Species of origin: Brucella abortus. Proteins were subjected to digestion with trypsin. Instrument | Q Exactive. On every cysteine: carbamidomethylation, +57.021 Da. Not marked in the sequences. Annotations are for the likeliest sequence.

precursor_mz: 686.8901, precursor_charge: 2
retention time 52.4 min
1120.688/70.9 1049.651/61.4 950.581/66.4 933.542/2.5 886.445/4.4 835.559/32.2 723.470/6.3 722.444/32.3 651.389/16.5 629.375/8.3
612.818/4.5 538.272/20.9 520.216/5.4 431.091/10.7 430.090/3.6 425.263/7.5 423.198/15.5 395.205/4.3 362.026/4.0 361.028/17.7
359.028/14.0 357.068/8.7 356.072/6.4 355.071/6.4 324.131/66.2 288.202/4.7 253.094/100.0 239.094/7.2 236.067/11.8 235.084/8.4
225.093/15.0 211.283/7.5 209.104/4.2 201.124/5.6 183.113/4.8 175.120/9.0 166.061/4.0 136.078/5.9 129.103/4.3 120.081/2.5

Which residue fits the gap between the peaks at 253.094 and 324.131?
Taking the difference yields 71.037, in agreement with alanine (A), residue mass 71.037.

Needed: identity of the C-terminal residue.
The residue is arginine (R).

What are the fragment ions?
175.120 y1 +R; 288.202 y2 +L; 425.263 y3 +H; 835.559 y7; 950.581 y8 +D; 1049.651 y9 +V; 1120.688 y10 +A; 629.375 y11^2 +H; 253.094 b2 +DH; 324.131 b3 +A; 423.198 b4 +V; 235.084 b2-H2O; 520.216 b5-H2O; 395.205 a4; 209.104 int HA

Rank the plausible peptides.
DHAVDIALLHLR, probability 0.99

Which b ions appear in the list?
b2, b3 and b4.

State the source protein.
Acetyltransferase, GNAT family (BruAb1_1881, Q57AZ1), residues 4 to 15.

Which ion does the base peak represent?
Ion b2 is the peak at m/z 253.094: the first 2 residues (DH), charge 1+.